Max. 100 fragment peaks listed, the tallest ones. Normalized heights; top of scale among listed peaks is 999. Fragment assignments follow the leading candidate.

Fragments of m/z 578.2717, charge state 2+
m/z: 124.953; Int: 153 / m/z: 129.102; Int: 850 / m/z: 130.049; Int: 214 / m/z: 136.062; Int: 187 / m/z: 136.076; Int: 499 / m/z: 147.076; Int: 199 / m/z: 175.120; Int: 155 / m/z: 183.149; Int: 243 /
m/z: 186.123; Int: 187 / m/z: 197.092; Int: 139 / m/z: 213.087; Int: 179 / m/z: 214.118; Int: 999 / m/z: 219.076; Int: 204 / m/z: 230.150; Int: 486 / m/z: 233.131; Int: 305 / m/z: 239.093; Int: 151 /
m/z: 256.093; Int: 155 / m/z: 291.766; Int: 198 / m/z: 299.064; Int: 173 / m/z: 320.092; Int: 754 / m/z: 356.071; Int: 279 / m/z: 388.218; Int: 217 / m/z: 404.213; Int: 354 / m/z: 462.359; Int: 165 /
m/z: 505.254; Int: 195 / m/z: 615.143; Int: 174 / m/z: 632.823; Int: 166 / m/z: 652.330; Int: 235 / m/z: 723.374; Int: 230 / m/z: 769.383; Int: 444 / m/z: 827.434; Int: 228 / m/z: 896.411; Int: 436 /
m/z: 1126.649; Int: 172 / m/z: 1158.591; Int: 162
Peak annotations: y1 +Q (147.076); y3 +KE (404.213); y4 +T (505.254); y5 +F (652.330); y6 +A (723.374); b3 +GDM(ox) (320.092); y1-NH3 (130.049); b3-CH4SO (256.093)
Interpretation: GDM(ox)IAFTKEQ, probability 99%
PTMs: oxidation on M3
Formula: C49H78N12O18S
Monoisotopic mass: 1154.5278 Da
Precursor error: +0.9 ppm
Intensity explained: 24%
Bonds covered: 6 of 9
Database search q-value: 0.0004
Source protein: chitinase (AFUA_3G07160, A4D9F7)
Neutral mass: 1154.529 Da
Peptide ends: one end was not made by the enzyme
Stretches of unproven order: G1-M3, K8-E9

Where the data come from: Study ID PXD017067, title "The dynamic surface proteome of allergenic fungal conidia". Experimental condition: strain: CEA10; material: resting conidia. Protease for the digest: trypsin. Instrument = Q Exactive.